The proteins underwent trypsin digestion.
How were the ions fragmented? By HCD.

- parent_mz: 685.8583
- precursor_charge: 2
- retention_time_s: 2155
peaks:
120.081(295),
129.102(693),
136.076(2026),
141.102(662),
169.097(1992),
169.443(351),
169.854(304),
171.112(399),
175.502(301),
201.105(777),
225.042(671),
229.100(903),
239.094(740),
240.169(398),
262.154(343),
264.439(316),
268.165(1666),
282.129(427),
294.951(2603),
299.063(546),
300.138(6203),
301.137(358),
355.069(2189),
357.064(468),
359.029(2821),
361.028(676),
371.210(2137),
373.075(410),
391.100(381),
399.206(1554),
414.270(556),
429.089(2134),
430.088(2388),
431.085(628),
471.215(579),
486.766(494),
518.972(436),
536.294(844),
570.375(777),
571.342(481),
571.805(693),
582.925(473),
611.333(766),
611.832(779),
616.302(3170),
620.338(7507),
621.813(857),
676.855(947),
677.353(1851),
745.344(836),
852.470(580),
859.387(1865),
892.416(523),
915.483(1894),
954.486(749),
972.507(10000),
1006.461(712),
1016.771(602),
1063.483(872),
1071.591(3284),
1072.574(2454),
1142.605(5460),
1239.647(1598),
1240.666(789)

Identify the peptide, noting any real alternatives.
1. MPAVGTEDRPLGK (confidence 99%)

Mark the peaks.
mz,ion
972.51,y9
620.34,y12(2+)
300.14,b3
1142.61,y11
1071.59,y10
371.21,a4
169.10,int PA
915.48,y8
677.35,prec-17(2+)
268.17,int PAV
1239.65,y12
399.21,b4
676.86,prec-18(2+)
229.10,b2
536.29,y10(2+)
611.83,y12-17(2+)
201.11,a2
570.38,y5
611.33,y12-18(2+)
954.49,y9-18
571.81,y11(2+)
129.10,y1-18
141.10,int PA-28
414.27,y4
486.77,y9(2+)
282.13,b3-18
171.11,int AV

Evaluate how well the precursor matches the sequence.
The computed m/z is 685.8585; the error is therefore -0.2 ppm.

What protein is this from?
Mediator of RNA polymerase II transcription subunit 13-like (MED13L, Q71F56), residues 834 to 846.

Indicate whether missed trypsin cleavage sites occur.
Zero missed sites.